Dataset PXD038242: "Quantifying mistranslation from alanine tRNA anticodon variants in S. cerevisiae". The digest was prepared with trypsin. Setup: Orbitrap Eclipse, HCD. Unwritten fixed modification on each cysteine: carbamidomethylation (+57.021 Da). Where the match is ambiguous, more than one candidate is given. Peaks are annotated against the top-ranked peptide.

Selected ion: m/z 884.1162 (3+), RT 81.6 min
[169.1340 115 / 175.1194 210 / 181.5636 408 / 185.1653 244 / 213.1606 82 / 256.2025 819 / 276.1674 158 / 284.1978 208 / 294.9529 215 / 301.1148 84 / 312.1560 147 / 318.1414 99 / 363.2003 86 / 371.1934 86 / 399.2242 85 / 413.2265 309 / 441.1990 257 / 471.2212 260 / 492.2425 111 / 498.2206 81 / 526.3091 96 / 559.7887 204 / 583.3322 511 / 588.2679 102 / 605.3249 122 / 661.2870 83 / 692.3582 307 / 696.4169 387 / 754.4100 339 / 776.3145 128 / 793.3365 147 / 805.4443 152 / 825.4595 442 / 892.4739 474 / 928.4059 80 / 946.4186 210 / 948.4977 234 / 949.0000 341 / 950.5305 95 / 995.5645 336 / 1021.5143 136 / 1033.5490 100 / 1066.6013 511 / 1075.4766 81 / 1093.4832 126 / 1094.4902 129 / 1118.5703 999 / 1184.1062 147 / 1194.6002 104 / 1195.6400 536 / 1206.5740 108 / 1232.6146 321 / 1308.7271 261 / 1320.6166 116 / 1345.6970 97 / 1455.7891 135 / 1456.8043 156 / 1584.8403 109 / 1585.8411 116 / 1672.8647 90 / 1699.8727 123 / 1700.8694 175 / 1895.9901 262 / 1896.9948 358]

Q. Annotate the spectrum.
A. 1118.5703 y10+ | 892.4739 y8+ | 1232.6146 y11+ | 692.3582 y6+ | 185.1653 a2+ | 175.1194 y1+ | 559.7887 y10++ | 805.4443 y7+ | 312.1560 int. VPD | 1021.5143 y9+ | 605.3249 y5+ | 492.2425 y4+ | 1345.6970 y12+ | 363.2003 y3+ | 661.2870 int. PDSPTY | 213.1606 b2+ | 498.2206 int. PDSPT

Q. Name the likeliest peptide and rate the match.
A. IVPDSPTYDK[Acetyl]FLNPESLSLETSR (98%)

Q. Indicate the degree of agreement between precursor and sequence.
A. Taking 884.1131 as the calculated m/z, the error equals +3.5 ppm.

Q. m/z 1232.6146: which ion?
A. m/z 1232.6146 is y11+: the last 11 residues (NPESLSLETSR), charge 1+.

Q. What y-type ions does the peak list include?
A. y1, y3, y4, y5, y6, y7, y8, y9, y10, y11 and y12.

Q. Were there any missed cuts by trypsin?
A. No.